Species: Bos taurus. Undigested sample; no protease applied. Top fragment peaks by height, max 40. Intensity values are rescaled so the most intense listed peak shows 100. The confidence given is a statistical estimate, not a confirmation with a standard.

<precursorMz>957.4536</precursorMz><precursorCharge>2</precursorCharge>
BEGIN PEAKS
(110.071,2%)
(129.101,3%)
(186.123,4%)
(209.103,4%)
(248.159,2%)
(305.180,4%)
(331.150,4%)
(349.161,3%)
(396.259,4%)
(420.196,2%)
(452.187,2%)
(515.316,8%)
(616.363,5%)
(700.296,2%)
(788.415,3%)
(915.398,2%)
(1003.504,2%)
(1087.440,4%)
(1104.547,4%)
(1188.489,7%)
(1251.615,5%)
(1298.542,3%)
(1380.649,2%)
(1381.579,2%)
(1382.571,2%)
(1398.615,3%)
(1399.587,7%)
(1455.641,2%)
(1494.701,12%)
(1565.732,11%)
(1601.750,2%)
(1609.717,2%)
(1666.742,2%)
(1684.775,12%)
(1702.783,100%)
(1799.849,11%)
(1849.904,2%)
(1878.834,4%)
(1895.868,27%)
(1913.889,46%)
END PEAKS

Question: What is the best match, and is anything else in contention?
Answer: NPHANEFTSQGDTPLGKT (99%)

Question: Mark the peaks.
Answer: 248.159 y2; 305.180 y3; 515.316 y5; 616.363 y6; 788.415 y8; 1003.504 y10; 1104.547 y11; 1251.615 y12; 1380.649 y13; 1494.701 y14; 1565.732 y15; 1702.783 y16; 1799.849 y17; 349.161 b3; 420.196 b4; 1298.542 b12; 1399.587 b13; 700.296 b13^2; 1609.717 b15; 1666.742 b16; 1684.775 y16-H2O; 331.150 b3-H2O; 1381.579 b13-H2O; 1382.571 b13-NH3; 1913.889 prec; 186.123 internal GK; 209.103 internal HA; 396.259 internal PLGK; 452.187 internal HANE; 110.071 imm. H